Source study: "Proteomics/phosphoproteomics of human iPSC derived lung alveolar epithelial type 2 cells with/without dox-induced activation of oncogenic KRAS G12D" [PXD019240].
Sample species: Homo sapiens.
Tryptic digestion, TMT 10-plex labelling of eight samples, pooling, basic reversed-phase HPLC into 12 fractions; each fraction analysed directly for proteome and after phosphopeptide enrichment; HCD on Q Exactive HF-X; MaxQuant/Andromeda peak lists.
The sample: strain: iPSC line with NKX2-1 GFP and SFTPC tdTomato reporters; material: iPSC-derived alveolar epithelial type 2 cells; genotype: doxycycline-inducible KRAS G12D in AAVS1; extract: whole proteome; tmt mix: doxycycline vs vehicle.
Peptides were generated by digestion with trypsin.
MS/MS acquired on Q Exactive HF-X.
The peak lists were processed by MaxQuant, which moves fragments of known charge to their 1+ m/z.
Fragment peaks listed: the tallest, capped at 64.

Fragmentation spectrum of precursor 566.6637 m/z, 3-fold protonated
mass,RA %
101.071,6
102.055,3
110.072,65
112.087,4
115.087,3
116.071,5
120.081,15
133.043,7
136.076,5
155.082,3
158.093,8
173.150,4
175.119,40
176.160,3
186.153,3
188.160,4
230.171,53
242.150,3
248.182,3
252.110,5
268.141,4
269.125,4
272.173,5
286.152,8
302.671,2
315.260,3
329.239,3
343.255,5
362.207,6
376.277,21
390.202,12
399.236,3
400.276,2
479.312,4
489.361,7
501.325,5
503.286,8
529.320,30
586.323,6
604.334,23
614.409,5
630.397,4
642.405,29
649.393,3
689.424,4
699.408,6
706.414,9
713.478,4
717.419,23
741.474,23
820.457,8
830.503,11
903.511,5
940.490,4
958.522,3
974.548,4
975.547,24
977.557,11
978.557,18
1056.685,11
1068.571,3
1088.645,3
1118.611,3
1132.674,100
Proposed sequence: (+229.16)-LGELVHNGC(+57.02)IK(+229.16) (prob. 99%)
Theoretical neutral mass: 1696.9700 Da
Precursor mass error: -0.4 ppm
Share of listed intensity explained: 43%
Bonds covered: 10 of 10
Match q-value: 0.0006
Protein: Chromodomain-helicase-DNA-binding protein 1 (CHD1, O14646)
Location: 1168-1178
Protein's organism: Homo sapiens
Precursor neutral mass: 1696.969 Da
Annotated peaks: 376.277 [y(1)]; 489.361 [y(2)]; 649.393 [y(3)]; 706.414 [y(4)]; 820.457 [y(5)]; 343.255 [b(1)]; 400.276 [b(2)]; 529.320 [b(3)]; 642.405 [b(4)]; 741.474 [b(5)]; 940.490 [y(6)-NH3]; 975.547 [b(7)-NH3]; 315.260 [a(1)]; 501.325 [a(3)]; 614.409 [a(4)]; 713.478 [a(5)]; 102.055 [Imm-E]; 110.072 [Imm-H]; 133.043 [Imm-C(cam)]; 230.171 [whole tag]